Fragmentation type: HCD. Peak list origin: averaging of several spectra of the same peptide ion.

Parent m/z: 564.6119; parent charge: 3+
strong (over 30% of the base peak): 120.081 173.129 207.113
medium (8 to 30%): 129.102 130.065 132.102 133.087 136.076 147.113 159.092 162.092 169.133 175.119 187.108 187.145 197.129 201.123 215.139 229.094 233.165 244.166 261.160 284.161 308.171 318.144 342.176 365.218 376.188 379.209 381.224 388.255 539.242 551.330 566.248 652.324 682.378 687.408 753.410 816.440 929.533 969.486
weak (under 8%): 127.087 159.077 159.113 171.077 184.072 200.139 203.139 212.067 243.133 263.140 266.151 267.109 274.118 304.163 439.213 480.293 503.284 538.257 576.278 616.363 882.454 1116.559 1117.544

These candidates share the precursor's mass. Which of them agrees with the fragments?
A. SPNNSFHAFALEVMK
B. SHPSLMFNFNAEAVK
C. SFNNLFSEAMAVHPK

The answer is C. How many b and y ions match? 1 for A, 2 for B and 11 for C.

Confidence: 0.99
Assignments:
mz,ion
147.113,y1
244.166,y2
381.224,y3
480.293,y4
551.330,y5
682.378,y6
753.410,y7
882.454,y8
969.486,y9
1116.559,y10
576.278,b5
129.102,y1-H2O
207.113,a2
274.118,int(AMA)
308.171,int(AVH)
342.176,int(NNL)
439.213,int(MAVH)
120.081,Imm-F
1117.544,y10 13C